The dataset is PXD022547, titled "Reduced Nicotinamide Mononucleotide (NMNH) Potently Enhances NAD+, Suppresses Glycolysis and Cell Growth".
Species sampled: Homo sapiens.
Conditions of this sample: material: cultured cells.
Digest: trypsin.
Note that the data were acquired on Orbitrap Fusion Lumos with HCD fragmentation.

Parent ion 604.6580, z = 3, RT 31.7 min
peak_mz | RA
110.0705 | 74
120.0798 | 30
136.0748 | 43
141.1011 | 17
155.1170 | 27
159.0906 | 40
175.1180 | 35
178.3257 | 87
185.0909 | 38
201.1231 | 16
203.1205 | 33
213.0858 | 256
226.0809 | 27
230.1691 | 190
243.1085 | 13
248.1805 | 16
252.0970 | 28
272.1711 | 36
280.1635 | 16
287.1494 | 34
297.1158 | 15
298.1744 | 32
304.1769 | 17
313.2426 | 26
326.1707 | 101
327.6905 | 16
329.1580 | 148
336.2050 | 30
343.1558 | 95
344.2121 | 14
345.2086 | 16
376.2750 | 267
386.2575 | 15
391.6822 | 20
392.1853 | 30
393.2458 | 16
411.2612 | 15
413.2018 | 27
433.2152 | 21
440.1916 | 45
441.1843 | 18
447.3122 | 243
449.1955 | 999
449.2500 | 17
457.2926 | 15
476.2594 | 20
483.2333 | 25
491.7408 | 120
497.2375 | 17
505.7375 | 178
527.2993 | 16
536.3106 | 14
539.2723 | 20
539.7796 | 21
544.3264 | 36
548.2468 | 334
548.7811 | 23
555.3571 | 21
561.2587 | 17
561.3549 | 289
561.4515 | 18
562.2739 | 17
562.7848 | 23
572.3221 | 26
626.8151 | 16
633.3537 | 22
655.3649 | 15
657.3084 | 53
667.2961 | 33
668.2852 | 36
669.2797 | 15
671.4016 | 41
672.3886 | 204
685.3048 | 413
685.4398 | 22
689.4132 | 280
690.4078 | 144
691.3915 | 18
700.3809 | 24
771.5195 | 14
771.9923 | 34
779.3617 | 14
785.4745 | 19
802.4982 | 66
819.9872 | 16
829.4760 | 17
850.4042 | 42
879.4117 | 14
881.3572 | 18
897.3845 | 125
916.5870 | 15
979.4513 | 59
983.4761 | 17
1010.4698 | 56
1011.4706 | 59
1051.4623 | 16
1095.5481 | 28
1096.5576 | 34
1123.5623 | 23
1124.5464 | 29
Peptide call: FREDHPDLIQNAK[TMT6plex] (confidence 99%)
Molecular formula: C77[13C]4H127N22[15N]O24
Calculated monoisotopic mass: 1810.9529 Da
Intensity explained: 71%
Cleavages seen: 11 of 12
Protein match: Nucleolar transcription factor 1 (UBTF, P17480)
Protein positions: 179-191
Protein's organism: Homo sapiens
Assigned peaks: y1 = 376.2750, y2 = 447.3122, y3 = 561.3549, y4 = 689.4132, y4^2+ = 345.2086, y5 = 802.4982, b2 = 304.1769, b3 = 433.2152, b4 = 548.2468, b5 = 685.3048, b5^2+ = 343.1558, b6^2+ = 391.6822, b7 = 897.3845, b7^2+ = 449.1955, b8 = 1010.4698, b8^2+ = 505.7375, b9^2+ = 562.2739, y3-17 = 544.3264, y4-18 = 671.4016, y4-17 = 672.3886, y5-17 = 785.4745, b2-17 = 287.1494, b5-18 = 667.2961, b7-18^2+ = 440.1916, a5 = 657.3084, int PD-28 = 185.0909, int PD = 213.0858, int QN = 243.1085, int PDL = 326.1707, immonium H = 110.0705, immonium F = 120.0798, whole tag = 230.1691, b8 M+1 = 1011.4706